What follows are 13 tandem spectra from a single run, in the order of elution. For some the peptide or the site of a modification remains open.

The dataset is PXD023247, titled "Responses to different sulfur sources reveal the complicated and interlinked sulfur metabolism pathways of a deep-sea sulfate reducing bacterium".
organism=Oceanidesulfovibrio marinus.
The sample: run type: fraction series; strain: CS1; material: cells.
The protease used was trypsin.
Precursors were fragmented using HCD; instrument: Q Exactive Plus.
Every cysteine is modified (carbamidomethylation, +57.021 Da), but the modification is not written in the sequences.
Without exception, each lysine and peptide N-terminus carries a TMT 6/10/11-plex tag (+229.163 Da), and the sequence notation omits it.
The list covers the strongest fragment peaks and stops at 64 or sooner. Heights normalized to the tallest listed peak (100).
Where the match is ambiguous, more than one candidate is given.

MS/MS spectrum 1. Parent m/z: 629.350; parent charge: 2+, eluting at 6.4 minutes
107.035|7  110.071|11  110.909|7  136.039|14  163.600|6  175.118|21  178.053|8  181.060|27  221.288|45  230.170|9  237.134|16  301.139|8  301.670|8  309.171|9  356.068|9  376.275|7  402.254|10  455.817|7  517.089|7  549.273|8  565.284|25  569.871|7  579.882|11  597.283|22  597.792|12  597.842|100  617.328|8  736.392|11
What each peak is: no assignments
Candidate: no reliable match
Observed mass: 1256.685 Da

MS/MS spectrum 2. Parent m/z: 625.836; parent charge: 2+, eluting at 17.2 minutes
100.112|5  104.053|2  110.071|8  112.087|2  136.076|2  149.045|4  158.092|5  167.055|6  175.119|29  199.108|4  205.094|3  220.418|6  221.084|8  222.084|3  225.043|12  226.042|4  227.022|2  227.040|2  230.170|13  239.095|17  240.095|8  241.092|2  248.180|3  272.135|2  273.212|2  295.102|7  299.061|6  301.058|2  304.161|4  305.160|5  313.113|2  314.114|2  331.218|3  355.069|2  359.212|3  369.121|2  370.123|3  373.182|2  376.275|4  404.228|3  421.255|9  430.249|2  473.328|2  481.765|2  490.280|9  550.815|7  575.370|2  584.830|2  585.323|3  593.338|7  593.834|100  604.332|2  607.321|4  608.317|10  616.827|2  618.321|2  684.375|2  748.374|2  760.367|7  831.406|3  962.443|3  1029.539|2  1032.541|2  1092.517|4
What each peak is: {"y1 +R": 175.119, "b1 +E": 359.212, "b4 +M(ox)EI": 748.374, "y1-NH3": 158.092, "y2-NH3": 272.135, "y3-NH3": 373.182, "b4-CH4SO": 684.375, "a1": 331.218, "prec-CH4SO 2+": 593.834, "prec-H2O 2+": 616.827, "Imm-M": 104.053, "Imm-R-NH3": 112.087, "cleaved tag": 230.170}
Candidate: EM(ox)EIITNR (confidence 60%)
Observed mass: 1249.657 Da

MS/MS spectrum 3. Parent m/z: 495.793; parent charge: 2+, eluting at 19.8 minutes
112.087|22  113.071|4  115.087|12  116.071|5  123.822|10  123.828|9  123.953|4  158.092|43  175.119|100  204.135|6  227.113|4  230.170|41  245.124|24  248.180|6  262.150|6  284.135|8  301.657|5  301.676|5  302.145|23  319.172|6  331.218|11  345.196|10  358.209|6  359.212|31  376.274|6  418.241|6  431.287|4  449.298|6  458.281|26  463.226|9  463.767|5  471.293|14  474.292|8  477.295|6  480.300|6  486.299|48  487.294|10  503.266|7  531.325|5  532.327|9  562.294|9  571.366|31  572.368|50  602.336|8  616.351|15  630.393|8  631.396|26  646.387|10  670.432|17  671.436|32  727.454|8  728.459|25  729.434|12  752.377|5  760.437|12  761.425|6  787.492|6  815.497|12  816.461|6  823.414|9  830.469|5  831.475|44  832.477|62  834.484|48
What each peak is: {"y1 +R": 175.119, "y2 +S": 262.150, "y6": 646.387, "b1 +D": 345.196, "b3 +TG": 503.266, "b4 +I": 616.351, "b5 +L": 729.434, "b6 +S": 816.461, "y1-NH3": 158.092, "y2-NH3": 245.124, "y3-NH3": 358.209, "y4-NH3": 471.293, "Imm-R-NH3": 112.087, "cleaved tag": 230.170}
Candidate: DTGILSR (confidence 45%)
Observed mass: 989.571 Da
Probably co-isolated: EVLVGSR (2+), giving y3 319.172, y4 418.241, b2 458.281, y5 531.325, b3 571.366, y6 630.393, b4 670.432, b5 727.454

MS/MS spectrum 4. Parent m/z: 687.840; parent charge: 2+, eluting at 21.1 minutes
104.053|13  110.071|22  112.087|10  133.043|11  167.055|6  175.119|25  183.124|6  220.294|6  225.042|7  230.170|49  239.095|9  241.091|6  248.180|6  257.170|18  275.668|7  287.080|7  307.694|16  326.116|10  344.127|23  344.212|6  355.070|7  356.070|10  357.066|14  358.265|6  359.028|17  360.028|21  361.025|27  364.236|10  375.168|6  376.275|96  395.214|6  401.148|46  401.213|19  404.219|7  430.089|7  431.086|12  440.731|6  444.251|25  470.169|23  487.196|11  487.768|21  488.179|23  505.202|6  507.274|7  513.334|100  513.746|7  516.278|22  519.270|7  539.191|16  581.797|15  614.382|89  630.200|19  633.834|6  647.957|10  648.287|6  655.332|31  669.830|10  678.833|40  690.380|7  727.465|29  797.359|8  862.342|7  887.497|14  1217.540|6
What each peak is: no assignments
Candidate: no confident match
Observed mass: 1373.665 Da

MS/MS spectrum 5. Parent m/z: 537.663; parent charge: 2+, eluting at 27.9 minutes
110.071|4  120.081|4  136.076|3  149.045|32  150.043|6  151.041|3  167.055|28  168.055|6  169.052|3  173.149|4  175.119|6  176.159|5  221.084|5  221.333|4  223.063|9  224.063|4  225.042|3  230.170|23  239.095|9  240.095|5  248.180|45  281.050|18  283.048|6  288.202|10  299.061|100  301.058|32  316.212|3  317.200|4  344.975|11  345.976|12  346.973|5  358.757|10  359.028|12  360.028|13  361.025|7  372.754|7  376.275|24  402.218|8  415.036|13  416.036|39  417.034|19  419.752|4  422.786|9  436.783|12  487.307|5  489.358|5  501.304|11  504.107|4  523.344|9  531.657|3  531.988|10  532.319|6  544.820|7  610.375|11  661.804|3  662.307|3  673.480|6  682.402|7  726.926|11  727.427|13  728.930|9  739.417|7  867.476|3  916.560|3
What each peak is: no assignments
Candidate: no confident match
Observed mass: 1073.311 Da

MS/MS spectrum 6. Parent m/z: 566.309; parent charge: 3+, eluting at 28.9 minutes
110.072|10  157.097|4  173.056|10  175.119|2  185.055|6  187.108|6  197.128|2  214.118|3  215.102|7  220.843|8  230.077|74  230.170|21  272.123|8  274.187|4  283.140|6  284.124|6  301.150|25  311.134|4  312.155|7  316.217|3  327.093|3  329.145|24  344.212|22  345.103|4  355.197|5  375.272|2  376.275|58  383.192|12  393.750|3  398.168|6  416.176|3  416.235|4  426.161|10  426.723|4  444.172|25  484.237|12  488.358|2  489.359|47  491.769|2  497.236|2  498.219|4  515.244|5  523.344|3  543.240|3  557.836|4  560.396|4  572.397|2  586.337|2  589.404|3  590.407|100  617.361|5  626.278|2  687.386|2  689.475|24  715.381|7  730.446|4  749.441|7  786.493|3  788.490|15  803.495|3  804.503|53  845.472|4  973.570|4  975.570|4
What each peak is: {"y1 +R": 175.119, "y2 +V": 274.187, "y5 +TIE": 617.361, "y6 +I": 730.446, "y7 +D": 845.472, "y8 2+ +H": 491.769, "b2 +GE": 416.235, "b4 +IG": 586.337, "b5 +E": 715.381, "b6 2+ +H": 426.723, "b7 2+ +D": 484.237, "a5": 687.386, "Imm-H": 110.072, "cleaved tag": 230.170}
Candidate: GEIGEHDITIEVR (confidence 90%)
Monoisotopic mass: 1695.8995 Da | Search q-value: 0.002 | Observed mass: 1695.905 Da

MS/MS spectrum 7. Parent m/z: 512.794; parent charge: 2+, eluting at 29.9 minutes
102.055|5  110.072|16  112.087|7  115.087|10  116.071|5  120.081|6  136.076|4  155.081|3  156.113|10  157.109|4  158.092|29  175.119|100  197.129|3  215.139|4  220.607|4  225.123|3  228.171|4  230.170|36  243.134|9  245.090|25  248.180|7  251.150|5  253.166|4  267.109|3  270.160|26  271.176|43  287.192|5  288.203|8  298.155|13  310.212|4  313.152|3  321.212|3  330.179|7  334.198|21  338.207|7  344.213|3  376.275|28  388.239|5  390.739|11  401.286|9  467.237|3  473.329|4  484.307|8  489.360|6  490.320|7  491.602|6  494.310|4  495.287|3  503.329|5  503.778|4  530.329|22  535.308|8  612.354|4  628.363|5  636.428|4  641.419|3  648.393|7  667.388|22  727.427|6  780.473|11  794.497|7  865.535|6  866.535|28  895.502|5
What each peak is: no assignments
Candidate: no peptide assigned
Observed mass: 1023.573 Da

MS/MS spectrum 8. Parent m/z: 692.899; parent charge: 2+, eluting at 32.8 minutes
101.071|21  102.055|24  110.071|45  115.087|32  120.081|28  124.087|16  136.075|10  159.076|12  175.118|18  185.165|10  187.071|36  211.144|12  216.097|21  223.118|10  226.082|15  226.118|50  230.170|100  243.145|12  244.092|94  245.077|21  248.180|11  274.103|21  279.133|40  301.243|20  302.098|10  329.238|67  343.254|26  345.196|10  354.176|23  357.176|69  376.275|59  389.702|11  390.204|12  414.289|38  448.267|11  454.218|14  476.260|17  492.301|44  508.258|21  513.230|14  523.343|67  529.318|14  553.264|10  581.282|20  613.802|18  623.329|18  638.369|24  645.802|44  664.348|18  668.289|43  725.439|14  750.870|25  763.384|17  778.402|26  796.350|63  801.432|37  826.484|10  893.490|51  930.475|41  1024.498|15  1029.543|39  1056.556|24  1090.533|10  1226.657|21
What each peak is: {"y1 +K": 376.275, "y2 +F": 523.343, "y6": 893.490, "y7 +Y": 1056.556, "b1 +V": 329.238, "b2 +Y": 492.301, "a1": 301.243, "GSE internal": 274.103, "Imm-E": 102.055, "Imm-F": 120.081, "Imm-Y": 136.075, "cleaved tag": 230.170}
Candidate: VYPGSEFK (confidence 40%)
Observed mass: 1383.783 Da

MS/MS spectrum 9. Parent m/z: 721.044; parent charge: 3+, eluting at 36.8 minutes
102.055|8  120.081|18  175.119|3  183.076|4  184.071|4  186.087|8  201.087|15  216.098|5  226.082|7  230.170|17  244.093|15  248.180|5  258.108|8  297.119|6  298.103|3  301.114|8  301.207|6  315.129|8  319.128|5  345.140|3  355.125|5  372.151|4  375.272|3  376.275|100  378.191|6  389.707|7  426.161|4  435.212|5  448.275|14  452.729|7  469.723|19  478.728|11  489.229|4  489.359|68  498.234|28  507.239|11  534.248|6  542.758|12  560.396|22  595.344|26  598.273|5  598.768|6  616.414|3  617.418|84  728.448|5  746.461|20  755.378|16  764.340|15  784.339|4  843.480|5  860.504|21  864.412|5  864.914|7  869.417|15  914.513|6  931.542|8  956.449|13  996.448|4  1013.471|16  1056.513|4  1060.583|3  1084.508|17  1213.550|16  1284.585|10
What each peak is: no assignments
Candidate: no reliable match
Observed mass: 2160.110 Da

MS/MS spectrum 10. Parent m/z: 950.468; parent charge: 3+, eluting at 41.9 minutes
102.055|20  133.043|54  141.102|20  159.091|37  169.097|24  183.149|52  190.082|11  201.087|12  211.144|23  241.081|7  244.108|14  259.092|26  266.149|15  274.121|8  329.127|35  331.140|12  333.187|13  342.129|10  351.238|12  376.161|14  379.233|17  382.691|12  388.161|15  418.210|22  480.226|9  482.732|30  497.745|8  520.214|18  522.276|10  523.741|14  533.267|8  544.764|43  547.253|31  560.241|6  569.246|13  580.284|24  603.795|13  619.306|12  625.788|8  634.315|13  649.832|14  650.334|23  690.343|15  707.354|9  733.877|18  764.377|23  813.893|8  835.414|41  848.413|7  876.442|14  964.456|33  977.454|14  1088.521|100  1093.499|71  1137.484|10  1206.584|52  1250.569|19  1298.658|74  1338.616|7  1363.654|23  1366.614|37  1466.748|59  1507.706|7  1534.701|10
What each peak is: no assignments
Candidate: no reliable match
Observed mass: 2848.382 Da

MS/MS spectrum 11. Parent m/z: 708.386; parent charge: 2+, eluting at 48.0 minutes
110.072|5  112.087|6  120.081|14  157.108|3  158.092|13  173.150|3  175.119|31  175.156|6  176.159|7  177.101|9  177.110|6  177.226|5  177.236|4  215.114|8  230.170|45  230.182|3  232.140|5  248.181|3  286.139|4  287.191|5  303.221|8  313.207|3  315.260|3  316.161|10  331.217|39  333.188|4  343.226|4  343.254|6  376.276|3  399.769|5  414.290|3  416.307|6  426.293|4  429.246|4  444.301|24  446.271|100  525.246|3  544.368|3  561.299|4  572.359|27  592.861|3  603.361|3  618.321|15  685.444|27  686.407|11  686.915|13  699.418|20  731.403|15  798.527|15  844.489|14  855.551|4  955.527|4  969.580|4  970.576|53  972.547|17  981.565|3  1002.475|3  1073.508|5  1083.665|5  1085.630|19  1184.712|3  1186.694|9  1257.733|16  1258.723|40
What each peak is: {"y1 +R": 175.119, "y8": 1002.475, "y9 +A": 1073.508, "b1 +L": 343.254, "b2 +A": 414.290, "b7": 981.565, "y1-H2O": 157.108, "y1-NH3": 158.092, "a1": 315.260, "Imm-R-NH3": 112.087, "Imm-F": 120.081, "cleaved tag": 230.170}
Candidate: LASSFVFMER (confidence 30%)
Observed mass: 1414.757 Da
Probably co-isolated: TIQLLGDLTGR (2+), giving y2 232.140, y3 333.188, b2 444.301, y4 446.271, y5 561.299, b3 572.359, y6 618.321, b4 685.444, y7 731.403, b5 798.527, y8 844.489, b6 855.551, b7 970.576, y9 972.547, b8 1083.665, y10 1085.630, b9 1184.712

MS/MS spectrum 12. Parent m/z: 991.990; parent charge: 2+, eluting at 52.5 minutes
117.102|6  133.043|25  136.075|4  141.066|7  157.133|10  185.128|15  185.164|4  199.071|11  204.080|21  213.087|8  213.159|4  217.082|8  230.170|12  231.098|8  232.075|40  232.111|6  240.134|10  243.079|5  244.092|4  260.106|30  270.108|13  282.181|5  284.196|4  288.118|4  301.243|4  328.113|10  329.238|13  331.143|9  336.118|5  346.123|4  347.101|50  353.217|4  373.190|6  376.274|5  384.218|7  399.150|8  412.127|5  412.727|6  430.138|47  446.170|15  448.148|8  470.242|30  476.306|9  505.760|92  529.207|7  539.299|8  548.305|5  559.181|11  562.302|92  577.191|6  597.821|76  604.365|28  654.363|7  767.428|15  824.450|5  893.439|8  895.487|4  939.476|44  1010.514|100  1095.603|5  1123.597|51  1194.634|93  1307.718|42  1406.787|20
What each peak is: no assignments
Candidate: unknown
Observed mass: 1981.965 Da

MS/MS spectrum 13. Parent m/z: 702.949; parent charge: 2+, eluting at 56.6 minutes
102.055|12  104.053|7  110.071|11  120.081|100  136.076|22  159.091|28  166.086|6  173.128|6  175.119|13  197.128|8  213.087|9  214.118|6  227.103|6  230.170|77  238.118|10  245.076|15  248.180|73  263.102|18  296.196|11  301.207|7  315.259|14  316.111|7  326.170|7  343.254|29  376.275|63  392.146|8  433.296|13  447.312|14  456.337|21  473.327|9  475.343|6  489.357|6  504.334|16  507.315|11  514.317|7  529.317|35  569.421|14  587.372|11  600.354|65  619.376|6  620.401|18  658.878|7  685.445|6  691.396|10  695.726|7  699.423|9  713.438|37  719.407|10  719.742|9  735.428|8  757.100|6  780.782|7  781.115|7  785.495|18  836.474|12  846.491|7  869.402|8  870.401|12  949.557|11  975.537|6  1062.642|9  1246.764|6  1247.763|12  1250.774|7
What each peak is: {"y1 +K": 376.275, "y5": 836.474, "y6 +L": 949.557, "y7 +L": 1062.642, "b1 +L": 343.254, "b2 +L": 456.337, "b3 +L": 569.421, "a1": 315.259, "Imm-E": 102.055, "Imm-M": 104.053, "cleaved tag": 230.170}
Candidate: LLLLAEM(ox)K (confidence 50%)
Observed mass: 1403.883 Da